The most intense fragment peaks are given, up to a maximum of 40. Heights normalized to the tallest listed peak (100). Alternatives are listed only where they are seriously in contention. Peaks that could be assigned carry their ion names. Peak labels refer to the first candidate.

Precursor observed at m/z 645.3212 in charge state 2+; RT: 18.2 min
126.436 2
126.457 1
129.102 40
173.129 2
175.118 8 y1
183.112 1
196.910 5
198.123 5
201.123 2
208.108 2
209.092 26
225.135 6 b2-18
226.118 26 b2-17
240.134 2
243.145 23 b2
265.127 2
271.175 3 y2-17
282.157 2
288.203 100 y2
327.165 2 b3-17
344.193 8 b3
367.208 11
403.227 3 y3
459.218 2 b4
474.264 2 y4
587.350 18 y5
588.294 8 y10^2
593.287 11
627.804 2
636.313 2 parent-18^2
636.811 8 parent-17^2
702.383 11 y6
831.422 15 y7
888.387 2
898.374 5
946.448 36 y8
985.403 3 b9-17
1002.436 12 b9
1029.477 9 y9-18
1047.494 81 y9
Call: NKTDEDLADIR (99%)
Calculated monoisotopic mass: 1288.6259 Da
Error: +1.5 ppm
Share of listed intensity explained: 76%
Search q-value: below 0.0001
Precursor neutral mass: 1288.628 Da
Order not shown by the fragments: none

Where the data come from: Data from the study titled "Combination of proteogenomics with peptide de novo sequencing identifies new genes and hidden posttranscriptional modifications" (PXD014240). organism=Sordaria macrospora. Proteogenomics study refining the genome annotation of the model fungus Sordaria macrospora by combining database searches, six-frame translation and de novo peptide sequencing. Wild-type mycelium was grown in different media (BMM, CM, SWG) and for different times (2 to 7 days) to cover developmental and physiological states, including detection of A-to-I RNA editing events. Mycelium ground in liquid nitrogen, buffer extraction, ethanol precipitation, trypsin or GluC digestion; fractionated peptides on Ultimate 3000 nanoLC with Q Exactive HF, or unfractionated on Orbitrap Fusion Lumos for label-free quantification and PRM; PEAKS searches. Sample details: strain: R19027 (wild type); genotype: wild type; genome: PRJNA391581; material: mycelium; time: 7 days; medium: BMM liquid medium; method: trypsin digestion, pH 8. Proteolytic enzyme: trypsin.